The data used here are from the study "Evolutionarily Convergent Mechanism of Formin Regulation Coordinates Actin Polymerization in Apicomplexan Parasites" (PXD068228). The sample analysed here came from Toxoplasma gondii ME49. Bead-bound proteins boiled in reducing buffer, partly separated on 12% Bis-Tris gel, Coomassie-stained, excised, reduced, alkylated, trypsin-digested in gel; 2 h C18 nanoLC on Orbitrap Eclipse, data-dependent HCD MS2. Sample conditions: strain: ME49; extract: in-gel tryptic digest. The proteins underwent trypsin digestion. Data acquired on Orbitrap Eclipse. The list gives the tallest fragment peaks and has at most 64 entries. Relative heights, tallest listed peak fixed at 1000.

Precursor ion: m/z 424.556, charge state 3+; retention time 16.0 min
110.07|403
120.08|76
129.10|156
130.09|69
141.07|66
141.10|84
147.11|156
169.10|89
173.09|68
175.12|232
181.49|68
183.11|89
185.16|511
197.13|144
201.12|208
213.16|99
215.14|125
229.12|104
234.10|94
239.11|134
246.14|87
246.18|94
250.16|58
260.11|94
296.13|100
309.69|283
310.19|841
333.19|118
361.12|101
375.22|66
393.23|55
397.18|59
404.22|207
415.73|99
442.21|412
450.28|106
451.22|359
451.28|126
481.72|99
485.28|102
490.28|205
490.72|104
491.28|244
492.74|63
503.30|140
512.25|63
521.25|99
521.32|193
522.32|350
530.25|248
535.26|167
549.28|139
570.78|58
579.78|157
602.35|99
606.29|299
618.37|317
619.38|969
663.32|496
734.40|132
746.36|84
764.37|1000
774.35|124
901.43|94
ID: LVGTHTC(cam)VAGTR (very strong, 99%)
Modified residues: carbamidomethylation on C7; Intensity explained: 44%; Bond coverage: 9 of 11; Protein match: Cysteine repeat modular protein B (TGRH88_015880, A0A7J6KC99); Position in protein: 2546-2557; Measured neutral mass: 1270.646 Da; Order not shown by the fragments: G3-T4, G10-T11
Assigned peaks: Imm-H at 110.07; y1 at 175.12; a2 at 185.16; b2 at 213.16; internal-TH at 239.11; internal-GTH at 296.13; y3 at 333.19; y4 at 404.22; y8-H2O++ at 442.21; y8++ at 451.22; y5-H2O at 485.28; b5-H2O at 490.28; y9-H2O++ at 492.74; y5 at 503.30; y10-H2O++ at 521.25; y10++ at 530.25; b11++ at 549.28; y11-H2O++ at 570.78; y11++ at 579.78; y6 at 663.32; y7-H2O at 746.36; y7 at 764.37; y8 at 901.43